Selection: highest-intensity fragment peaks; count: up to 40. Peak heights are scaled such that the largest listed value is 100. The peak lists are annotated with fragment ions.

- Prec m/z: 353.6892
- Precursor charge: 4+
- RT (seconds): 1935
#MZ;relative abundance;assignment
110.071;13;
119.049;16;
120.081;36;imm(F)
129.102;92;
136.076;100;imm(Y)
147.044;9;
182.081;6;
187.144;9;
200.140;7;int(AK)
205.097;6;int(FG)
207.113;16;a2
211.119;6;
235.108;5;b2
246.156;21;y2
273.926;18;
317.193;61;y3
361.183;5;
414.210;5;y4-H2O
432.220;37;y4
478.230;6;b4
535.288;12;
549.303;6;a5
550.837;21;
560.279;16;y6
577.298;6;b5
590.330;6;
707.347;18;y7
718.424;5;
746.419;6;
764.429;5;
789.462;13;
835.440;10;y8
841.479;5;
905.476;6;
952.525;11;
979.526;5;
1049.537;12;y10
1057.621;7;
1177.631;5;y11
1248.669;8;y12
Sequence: YAKDVKFGADARA
Match probability: 0.99
Alternatives: none found
Modified residues: none
Formula: C63H98N18O19
Theoretical neutral mass: 1410.7256 Da
Precursor error: +1.5 ppm
Bond coverage: 10 of 12
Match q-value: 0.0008
Protein match: 60 kDa heat shock protein, mitochondrial (HSPD1, P10809)
Protein positions: 26-38
Taxon: Homo sapiens
Precursor neutral mass: 1410.728 Da
Residues the ladder does not order: G8-A9, R12-A13

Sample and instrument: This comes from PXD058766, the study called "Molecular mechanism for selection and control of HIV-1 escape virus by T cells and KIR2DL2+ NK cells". Organisms in this study: Homo sapiens and Human immunodeficiency virus 1. The study examines how HLA-C*12:02-restricted CD8+ T cells select an HIV-1 Pol escape mutant (PolV472A) and how KIR2DL2+ NK cells recognise cells infected with it. HLA class I immunopeptidomes were profiled from CD4.221-C*12:02 cells infected with wild-type NL4-3 or the PolV472A mutant virus, each sample split into odd and even HPLC fraction pools. Conditions of this sample: strain: CD4.221-C*12:02; material: B lymphoblastoid cells; treatment: HIV-1 NL4-3 PolV472A infection; genotype: virus Pol V472A mutant; time: 3 days post infection; extract: HLA class I peptides (W6/32 immunoprecipitation); fraction: odd fraction pool. Note that the peptides were measured with no protease digestion. Data acquired on Q Exactive HF.